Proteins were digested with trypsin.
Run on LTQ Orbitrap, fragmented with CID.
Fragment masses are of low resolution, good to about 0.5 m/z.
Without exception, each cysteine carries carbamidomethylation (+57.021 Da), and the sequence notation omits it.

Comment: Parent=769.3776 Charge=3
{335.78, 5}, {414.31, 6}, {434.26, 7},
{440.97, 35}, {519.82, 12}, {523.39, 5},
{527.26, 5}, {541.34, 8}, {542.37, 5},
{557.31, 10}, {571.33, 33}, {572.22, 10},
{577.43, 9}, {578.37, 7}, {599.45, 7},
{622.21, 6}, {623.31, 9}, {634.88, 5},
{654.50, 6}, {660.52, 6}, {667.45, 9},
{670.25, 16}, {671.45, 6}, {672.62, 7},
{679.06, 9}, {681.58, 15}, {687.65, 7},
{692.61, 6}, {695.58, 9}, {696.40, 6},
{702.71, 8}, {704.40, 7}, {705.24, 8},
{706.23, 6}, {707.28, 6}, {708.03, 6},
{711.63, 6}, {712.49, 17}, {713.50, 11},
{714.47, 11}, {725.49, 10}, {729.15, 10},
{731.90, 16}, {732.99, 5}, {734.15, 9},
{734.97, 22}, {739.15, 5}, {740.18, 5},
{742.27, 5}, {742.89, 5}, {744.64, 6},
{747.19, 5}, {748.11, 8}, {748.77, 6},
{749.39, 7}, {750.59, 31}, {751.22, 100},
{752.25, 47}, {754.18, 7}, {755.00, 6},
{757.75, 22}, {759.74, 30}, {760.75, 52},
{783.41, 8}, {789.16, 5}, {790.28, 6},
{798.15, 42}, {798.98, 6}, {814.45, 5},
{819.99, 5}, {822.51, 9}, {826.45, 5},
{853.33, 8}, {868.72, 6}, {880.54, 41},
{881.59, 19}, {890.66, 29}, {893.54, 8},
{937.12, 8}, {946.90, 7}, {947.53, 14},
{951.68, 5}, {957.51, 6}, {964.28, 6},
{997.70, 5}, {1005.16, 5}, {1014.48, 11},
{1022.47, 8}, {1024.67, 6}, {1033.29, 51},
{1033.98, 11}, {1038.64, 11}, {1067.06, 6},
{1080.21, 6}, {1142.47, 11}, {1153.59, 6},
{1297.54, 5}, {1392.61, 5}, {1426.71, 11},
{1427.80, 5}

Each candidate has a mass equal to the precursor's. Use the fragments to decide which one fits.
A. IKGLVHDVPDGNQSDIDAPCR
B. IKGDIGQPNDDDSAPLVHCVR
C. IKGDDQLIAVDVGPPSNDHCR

Pick B, IKGDIGQPNDDDSAPLVHCVR. How many b and y ions match? 4 for A, 26 for B and 8 for C.

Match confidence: confident
Matched peaks:
335.78	y5++
414.31	b4
434.26	y3
440.97	y7++
519.82	b10++ or y9++
571.33	y4
572.22	y4 iso1
577.43	y10++ or b11++
712.49	b7
731.90	y20+++
749.39	y13++
783.41	y6
798.15	y14++
880.54	y7
881.59	y7 iso1
890.66	y16++
937.12	b18++
951.68	y8
1033.29	y19++
1038.64	y9
1426.71	b14
1427.80	b14 iso1